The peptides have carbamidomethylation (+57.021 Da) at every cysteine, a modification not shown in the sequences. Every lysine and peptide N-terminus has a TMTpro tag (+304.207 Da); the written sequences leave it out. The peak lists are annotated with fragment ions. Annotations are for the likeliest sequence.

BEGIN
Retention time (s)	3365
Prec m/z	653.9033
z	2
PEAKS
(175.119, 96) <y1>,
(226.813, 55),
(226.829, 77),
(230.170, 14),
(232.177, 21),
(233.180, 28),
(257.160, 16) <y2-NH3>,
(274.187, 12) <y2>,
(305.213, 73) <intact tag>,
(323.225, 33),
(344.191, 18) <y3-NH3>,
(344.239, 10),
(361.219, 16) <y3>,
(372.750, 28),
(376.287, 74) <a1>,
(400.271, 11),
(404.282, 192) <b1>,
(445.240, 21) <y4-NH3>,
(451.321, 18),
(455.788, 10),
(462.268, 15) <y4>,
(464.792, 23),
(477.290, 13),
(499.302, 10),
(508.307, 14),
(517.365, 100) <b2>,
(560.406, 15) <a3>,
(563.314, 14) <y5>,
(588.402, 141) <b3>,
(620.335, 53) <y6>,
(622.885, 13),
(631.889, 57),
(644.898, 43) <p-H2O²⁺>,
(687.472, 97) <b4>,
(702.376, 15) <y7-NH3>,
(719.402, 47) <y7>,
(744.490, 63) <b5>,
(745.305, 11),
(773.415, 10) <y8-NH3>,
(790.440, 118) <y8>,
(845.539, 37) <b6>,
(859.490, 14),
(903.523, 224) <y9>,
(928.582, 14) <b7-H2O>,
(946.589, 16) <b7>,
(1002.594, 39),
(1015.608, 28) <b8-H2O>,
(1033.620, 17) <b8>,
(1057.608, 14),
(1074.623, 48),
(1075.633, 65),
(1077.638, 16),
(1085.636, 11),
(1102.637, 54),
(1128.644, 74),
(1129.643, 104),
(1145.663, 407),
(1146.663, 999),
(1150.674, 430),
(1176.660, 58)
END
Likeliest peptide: VIAVGTTSVR, 0.99
Elemental formula: C51[13C]7H104N14[15N]2O17 | Precursor mass error: -1.6 ppm | Intensity explained: 36% | Backbone bonds with an ion: 9 of 9 | Observed mass: 1305.792 Da | Residues whose order the peaks leave open: none

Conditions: The protease used was trypsin. The measurements were made on Orbitrap Fusion Lumos.